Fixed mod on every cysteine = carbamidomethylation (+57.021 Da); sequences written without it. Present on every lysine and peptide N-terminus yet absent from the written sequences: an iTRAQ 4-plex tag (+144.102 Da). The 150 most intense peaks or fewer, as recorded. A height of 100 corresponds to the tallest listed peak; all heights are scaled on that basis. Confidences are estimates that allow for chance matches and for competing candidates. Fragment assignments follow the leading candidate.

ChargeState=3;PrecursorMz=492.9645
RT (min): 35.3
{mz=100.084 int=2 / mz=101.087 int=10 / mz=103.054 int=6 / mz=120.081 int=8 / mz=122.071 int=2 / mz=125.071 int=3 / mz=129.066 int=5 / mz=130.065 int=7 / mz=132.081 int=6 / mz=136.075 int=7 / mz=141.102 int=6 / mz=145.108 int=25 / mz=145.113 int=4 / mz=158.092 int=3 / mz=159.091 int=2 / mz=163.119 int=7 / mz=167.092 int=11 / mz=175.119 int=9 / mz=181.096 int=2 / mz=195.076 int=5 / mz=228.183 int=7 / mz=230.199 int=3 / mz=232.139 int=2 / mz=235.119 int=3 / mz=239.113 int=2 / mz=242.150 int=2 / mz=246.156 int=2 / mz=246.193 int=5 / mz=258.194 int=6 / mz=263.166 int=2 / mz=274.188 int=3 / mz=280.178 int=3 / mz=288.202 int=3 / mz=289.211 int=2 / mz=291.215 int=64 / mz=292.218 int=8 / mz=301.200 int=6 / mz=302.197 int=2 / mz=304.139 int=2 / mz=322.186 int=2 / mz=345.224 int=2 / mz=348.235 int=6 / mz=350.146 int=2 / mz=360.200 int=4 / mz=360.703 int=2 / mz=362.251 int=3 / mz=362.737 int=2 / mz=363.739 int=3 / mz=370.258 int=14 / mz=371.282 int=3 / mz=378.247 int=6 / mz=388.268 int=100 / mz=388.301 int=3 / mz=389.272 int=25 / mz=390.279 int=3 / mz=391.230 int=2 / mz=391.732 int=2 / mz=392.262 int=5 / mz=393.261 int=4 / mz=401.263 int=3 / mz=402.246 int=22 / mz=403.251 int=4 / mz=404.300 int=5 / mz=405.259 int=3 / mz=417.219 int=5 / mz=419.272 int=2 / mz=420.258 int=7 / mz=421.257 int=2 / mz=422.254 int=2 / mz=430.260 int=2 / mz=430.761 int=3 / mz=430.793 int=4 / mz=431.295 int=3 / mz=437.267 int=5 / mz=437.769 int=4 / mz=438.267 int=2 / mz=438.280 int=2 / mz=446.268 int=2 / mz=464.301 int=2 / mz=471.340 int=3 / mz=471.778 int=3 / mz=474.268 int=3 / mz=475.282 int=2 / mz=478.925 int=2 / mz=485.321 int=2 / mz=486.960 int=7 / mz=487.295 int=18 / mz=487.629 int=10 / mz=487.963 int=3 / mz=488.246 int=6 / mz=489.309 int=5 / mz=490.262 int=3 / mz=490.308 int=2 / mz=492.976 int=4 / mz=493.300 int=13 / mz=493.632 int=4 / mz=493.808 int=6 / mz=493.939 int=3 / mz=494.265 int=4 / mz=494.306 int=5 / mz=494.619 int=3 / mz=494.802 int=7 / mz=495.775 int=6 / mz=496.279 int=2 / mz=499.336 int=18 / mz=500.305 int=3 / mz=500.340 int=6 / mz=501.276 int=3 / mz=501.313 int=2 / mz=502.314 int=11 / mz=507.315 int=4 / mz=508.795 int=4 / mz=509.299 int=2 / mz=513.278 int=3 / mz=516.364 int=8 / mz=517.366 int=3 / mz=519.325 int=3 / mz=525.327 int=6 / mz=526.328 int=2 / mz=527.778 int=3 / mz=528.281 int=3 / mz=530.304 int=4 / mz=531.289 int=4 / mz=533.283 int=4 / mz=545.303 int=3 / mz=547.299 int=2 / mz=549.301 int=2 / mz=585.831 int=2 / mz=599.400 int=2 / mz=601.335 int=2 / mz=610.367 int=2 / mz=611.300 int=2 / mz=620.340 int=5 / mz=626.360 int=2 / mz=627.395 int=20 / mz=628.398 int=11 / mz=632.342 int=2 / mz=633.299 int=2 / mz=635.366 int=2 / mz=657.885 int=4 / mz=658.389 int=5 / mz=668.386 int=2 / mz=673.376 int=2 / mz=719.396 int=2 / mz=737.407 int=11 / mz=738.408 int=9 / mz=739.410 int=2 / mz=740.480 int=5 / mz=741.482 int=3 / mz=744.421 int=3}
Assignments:
291.215 → y1
388.268 → y2
525.327 → y3
263.166 → y3 2+
737.407 → y5
258.194 → b1
499.336 → b3
627.395 → b4
740.480 → b5
274.188 → y1-NH3
370.258 → y2-H2O
507.315 → y3-H2O
719.396 → y5-H2O
360.200 → y5-H2O 2+
610.367 → b4-NH3
230.199 → a1
471.340 → a3
599.400 → a4
486.960 → p-H2O 3+
235.119 → internal HP
242.150 → internal LQ
350.146 → internal PDH
145.108 → intact tag
292.218 → y1 isotope
360.703 → y5-H2O 2+ isotope
389.272 → y2 isotope
390.279 → y2 2nd isotope
500.340 → b3 isotope
526.328 → y3 isotope
628.398 → b4 isotope
738.408 → y5 isotope
739.410 → y5 2nd isotope
741.482 → b5 isotope
Matches:
1. ILQQIPDHPK, very strong
PTMs: only the fixed ones
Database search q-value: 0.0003
Source protein: Desmocollin-1 (DSC1, Q08554)
Protein positions: 283-292
Species: Homo sapiens
Order not fixed by the main ion series: L2-Q3, P6-D7

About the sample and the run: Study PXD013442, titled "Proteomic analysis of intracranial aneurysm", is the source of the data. Organism of origin: Homo sapiens. Sample details: material: brain vessel tissue; groups in itraq mix: control and three intracranial aneurysm subgroups (pooled). Protein digestion was performed with trypsin. These are HCD spectra acquired on LTQ Orbitrap.